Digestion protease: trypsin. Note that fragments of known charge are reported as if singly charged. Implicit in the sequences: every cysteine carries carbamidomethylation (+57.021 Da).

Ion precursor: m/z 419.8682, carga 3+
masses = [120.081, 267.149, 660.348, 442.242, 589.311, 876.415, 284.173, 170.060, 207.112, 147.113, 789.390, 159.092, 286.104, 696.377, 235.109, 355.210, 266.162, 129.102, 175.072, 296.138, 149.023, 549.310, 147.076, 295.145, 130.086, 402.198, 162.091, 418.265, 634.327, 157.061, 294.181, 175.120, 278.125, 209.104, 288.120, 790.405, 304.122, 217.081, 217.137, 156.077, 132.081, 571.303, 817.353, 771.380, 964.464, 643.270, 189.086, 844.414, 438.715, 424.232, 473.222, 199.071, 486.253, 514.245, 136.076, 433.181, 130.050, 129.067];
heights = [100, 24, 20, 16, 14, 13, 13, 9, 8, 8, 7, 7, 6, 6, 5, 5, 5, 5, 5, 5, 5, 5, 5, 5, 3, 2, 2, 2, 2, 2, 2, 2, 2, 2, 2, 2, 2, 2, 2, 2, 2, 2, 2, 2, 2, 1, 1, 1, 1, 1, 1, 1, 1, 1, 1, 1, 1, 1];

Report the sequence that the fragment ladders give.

Precursor at m/z 419.8682 and 3+, hence neutral mass 1256.583 Da.

y ions in order from the C-terminus, measured from water plus a proton (19.018):
y1 147.113: +128.095 = K
y2 284.173: +137.060 = H
y3 355.210: +71.037 = A
y4 442.242: +87.032 = S
y5 589.311: +147.069 = F
y6 660.348: +71.037 = A
y7 789.390: +129.042 = E
y8 876.415: +87.025 = S
Last y ion to whole peptide (MH+): 381.18 = an unassigned stretch

What the steps support is <381.18>SEAFSAHK; they leave the rest open.

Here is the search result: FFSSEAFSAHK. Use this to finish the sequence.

Gap 381.18 -> FFS (381.169)
The peptide's calculated mass is 1256.583 Da.

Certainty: 0.99
Marked peaks: imm F (120.081) | y1-H2O (129.102) | y1-NH3 (130.086) | int(SS-CO) (147.076) | y1 (147.113) | int(SS-H2O) (157.061) | int(SS) (175.072) | int(SE-CO) (189.086) | int(SE-H2O) (199.071) | int(FS-CO) (207.112) | int(AH) (209.104) | int(SE) (217.081) | int(FS) (235.109) | y2-H2O (266.162) | a2 (267.149) | int(SAH-H2O) (278.125) | y2 (284.173) | int(SEA) (288.120) | b2 (295.145) | int(SAH) (296.138) | y3 (355.210) | y4-H2O (424.232) | y8(2+) (438.715) | y4 (442.242) | y9-H2O(2+) (473.222) | y5-H2O (571.303) | y5 (589.311) | y6 (660.348) | y7-H2O (771.380) | y7 (789.390) | y8 (876.415)